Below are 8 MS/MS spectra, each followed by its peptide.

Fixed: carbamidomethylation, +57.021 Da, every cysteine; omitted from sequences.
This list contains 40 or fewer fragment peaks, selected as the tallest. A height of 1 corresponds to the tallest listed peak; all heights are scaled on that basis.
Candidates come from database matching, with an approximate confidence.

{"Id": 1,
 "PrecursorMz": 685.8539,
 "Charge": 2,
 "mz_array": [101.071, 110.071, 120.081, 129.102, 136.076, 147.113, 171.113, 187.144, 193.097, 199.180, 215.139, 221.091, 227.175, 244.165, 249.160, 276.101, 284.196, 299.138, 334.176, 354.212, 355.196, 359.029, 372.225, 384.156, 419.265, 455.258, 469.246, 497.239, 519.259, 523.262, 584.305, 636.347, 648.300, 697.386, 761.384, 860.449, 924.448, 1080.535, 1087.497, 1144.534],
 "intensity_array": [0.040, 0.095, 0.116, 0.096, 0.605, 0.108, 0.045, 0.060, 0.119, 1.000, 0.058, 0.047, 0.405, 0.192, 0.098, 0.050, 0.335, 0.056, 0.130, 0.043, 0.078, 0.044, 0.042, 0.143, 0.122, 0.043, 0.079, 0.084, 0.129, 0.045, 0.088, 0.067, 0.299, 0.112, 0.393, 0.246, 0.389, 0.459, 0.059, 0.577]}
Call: ILGYYIEM[Oxidation]QPK (99%)
Modifications: oxidation on M8
Theoretical neutral mass: 1369.6952 Da
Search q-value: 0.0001
Protein's organism: Danio rerio
Peak identities: immonium Q at 101.071; y1-H2O+ at 129.102; immonium Y at 136.076; y1+ at 147.113; LG internal at 171.113; GY-CO internal at 193.097; a2+ at 199.180; GY internal at 221.091; b2+ at 227.175; y2+ at 244.165; M[Oxidation]Q internal at 276.101; b3+ at 284.196; LGY internal at 334.176; y3-H2O+ at 354.212; y3-NH3+ at 355.196; y3+ at 372.225; GYY internal at 384.156; y4-CH4SO+ at 455.258; LGYY internal at 497.239; y4+ at 519.259; y5-CH4SO+ at 584.305; y5+ at 648.300; y6-CH4SO+ at 697.386; y6+ at 761.384; y7-CH4SO+ at 860.449; y7+ at 924.448; y9-CH4SO+ at 1080.535; y9+ at 1144.534

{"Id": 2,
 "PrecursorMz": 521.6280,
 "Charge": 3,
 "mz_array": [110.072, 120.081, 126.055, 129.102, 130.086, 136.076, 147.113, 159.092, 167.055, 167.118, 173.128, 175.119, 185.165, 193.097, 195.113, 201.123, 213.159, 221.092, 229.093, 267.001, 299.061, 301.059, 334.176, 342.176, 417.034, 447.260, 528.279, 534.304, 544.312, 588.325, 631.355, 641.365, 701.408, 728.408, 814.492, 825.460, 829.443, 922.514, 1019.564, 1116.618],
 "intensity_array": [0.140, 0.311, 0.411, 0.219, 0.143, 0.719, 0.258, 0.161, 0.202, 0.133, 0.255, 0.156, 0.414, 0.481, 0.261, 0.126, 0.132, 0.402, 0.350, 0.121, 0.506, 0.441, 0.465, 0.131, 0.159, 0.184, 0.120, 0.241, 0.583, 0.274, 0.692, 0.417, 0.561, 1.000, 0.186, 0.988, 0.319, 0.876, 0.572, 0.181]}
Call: GYILPPPPPPPVYR (99%)
Modifications: none
Theoretical neutral mass: 1561.8657 Da
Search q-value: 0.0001
Protein's organism: Danio rerio
Peak identities: immonium Y at 136.076; PP-CO internal at 167.118; y1+ at 175.119; a2+ at 193.097; PP internal at 195.113; b2+ at 221.092; b3+ at 334.176; b4+ at 447.260; y4+ at 534.304; b5+ at 544.312; y5+ at 631.355; b6+ at 641.365; y6+ at 728.408; y7+ at 825.460; y8+ at 922.514; y9+ at 1019.564; y10+ at 1116.618

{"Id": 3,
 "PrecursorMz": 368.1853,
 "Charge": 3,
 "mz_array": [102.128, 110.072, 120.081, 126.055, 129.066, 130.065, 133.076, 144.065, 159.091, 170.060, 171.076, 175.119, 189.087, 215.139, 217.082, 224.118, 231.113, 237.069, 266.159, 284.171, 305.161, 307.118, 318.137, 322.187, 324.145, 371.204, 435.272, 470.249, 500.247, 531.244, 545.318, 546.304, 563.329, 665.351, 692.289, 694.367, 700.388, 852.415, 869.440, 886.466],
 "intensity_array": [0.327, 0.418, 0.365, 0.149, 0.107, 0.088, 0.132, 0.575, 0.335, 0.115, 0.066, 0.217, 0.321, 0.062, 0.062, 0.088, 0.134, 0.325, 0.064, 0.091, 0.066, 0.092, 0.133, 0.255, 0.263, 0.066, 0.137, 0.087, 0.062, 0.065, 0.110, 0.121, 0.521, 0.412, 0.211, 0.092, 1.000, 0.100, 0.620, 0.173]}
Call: DTWHQLFR (99%)
Modifications: none
Theoretical neutral mass: 1101.5356 Da
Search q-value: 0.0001
Protein's organism: Danio rerio
Peak identities: immonium H at 110.072; immonium F at 120.081; immonium W at 159.091; y1+ at 175.119; a2+ at 189.087; b2+ at 217.082; y2-NH3+ at 305.161; y2+ at 322.187; WH internal at 324.145; y3+ at 435.272; y4-H2O+ at 545.318; y4-NH3+ at 546.304; y4+ at 563.329; y5+ at 700.388; y6-NH3+ at 869.440; y6+ at 886.466

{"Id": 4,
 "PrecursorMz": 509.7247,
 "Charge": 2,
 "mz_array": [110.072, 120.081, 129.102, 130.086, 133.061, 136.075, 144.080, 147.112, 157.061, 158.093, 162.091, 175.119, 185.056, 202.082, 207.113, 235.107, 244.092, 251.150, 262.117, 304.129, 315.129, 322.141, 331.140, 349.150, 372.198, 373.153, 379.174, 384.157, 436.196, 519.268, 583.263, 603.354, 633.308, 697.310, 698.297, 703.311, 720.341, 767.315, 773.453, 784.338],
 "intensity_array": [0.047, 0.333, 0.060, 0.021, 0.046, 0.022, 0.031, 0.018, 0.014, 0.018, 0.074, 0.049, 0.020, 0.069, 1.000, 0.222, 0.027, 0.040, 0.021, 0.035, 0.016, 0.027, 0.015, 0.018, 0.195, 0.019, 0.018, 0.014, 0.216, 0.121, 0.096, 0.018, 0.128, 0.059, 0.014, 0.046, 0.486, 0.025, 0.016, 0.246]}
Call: SFSNFGGM[Oxidation]R (99%)
Modifications: oxidation on M8
Theoretical neutral mass: 1017.4338 Da
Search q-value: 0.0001
Protein's organism: Danio rerio
Peak identities: immonium F at 120.081; y1-NH3+ at 158.093; y1+ at 175.119; SN internal at 202.082; a2+ at 207.113; b2+ at 235.107; NF internal at 262.117; b3-H2O+ at 304.129; b3+ at 322.141; FSN-H2O internal at 331.140; FSN internal at 349.150; y4-CH4SO+ at 372.198; y3+ at 379.174; y7-NH3++ at 384.157; y4+ at 436.196; y5-CH4SO+ at 519.268; y6-CH4SO+ at 633.308; y6+ at 697.310; y7-CH4SO+ at 720.341; y7-NH3+ at 767.315; y7+ at 784.338

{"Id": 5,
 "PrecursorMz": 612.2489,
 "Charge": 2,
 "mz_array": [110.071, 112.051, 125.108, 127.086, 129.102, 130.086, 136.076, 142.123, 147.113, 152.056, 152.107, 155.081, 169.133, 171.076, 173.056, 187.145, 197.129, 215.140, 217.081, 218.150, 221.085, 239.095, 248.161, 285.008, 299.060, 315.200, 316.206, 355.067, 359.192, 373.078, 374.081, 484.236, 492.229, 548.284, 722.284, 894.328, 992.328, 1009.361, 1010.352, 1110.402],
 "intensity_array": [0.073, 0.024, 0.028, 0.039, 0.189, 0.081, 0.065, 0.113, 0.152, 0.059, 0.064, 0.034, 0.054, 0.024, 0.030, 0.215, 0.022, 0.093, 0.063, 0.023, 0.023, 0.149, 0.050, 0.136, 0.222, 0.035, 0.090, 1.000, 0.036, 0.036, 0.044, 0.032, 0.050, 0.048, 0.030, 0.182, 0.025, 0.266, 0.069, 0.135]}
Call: LTDGDDDDETK (99%)
Modifications: none
Theoretical neutral mass: 1222.4837 Da
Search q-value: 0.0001
Protein's organism: Danio rerio
Peak identities: y1-H2O+ at 129.102; y1-NH3+ at 130.086; y1+ at 147.113; a2+ at 187.145; b2-H2O+ at 197.129; b2+ at 215.140; y2+ at 248.161; y3-H2O+ at 359.192; y4+ at 492.229; y6+ at 722.284; y8+ at 894.328; y9-NH3+ at 992.328; y9+ at 1009.361; y10+ at 1110.402

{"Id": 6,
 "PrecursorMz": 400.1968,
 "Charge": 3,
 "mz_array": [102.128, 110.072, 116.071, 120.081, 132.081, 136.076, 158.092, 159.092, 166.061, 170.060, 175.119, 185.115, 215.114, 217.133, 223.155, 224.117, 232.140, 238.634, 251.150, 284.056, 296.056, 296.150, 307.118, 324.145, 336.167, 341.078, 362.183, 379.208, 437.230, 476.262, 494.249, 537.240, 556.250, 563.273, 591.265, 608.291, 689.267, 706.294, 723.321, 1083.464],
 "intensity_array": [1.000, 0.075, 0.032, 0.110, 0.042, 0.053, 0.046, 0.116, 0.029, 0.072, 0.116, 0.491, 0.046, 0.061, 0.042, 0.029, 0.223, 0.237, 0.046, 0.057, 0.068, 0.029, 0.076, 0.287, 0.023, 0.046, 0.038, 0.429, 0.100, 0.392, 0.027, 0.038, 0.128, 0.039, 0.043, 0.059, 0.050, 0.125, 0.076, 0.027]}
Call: WHIGNDPFGR (99%)
Modifications: none
Theoretical neutral mass: 1197.5679 Da
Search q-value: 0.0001
Protein's organism: Danio rerio
Peak identities: immonium H at 110.072; immonium F at 120.081; y1-NH3+ at 158.092; immonium W at 159.092; y1+ at 175.119; y2-NH3+ at 215.114; HI-CO internal at 223.155; y2+ at 232.140; y4++ at 238.634; HI internal at 251.150; y5++ at 296.150; b2+ at 324.145; y3-NH3+ at 362.183; y3+ at 379.208; b3+ at 437.230; y4+ at 476.262; b4+ at 494.249; b5-NH3+ at 591.265; b5+ at 608.291; b6-NH3+ at 706.294; b6+ at 723.321

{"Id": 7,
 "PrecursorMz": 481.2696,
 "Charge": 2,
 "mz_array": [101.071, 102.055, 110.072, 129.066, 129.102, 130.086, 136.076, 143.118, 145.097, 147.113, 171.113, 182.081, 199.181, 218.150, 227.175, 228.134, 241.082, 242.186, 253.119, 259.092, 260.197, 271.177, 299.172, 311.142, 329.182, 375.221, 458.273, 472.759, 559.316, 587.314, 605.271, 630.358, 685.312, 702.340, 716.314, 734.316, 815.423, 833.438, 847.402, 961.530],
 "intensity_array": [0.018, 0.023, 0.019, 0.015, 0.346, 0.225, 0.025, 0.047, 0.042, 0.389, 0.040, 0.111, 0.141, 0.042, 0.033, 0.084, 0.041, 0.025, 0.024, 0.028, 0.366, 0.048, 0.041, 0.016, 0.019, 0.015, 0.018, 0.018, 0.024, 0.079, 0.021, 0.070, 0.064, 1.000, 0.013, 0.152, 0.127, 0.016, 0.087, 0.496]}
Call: RLTSEDLK (98%)
Modifications: none
Theoretical neutral mass: 960.5240 Da
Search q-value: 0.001
Protein's organism: Danio rerio
Peak identities: immonium E at 102.055; y1-H2O+ at 129.102; y1-NH3+ at 130.086; y1+ at 147.113; y2-H2O+ at 242.186; y2+ at 260.197; y3+ at 375.221; b4+ at 458.273; parent-NH3++ at 472.759; a5+ at 559.316; b5+ at 587.314; b6-NH3+ at 685.312; b6+ at 702.340; b7+ at 815.423; parent+ at 961.530

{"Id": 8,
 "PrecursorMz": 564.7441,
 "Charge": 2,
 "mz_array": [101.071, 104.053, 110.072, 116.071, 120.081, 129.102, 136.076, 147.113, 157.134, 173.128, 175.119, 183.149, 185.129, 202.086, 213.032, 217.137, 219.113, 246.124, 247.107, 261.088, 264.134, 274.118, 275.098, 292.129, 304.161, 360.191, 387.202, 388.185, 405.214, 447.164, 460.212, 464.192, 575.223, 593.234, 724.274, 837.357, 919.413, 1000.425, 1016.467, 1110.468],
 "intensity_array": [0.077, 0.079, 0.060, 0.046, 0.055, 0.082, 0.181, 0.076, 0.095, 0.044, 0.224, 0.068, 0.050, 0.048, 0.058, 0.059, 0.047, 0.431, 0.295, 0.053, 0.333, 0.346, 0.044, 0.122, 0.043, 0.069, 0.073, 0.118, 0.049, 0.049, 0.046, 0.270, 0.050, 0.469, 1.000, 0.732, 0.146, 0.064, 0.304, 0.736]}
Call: QYIMECER (99%)
Modifications: only the fixed ones
Theoretical neutral mass: 1127.4740 Da
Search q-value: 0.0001
Protein's organism: Danio rerio
Peak identities: a1+ at 101.071; immonium M at 104.053; immonium Y at 136.076; y1+ at 175.119; ME internal at 261.088; a2+ at 264.134; b2-H2O+ at 274.118; b2+ at 292.129; y2+ at 304.161; b3-H2O+ at 387.202; b3-NH3+ at 388.185; b3+ at 405.214; y3-NH3+ at 447.164; y3+ at 464.192; y4-H2O+ at 575.223; y4+ at 593.234; y5+ at 724.274; y6+ at 837.357; y7+ at 1000.425

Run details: Derived from Danio rerio. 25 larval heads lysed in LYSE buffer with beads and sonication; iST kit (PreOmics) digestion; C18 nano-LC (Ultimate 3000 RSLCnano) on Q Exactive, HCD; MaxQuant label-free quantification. The protein sample was treated with trypsin for digestion. MS instrument: Q Exactive. Processing: isotope clusters collapsed and converted to charge 1; other peaks left as measured.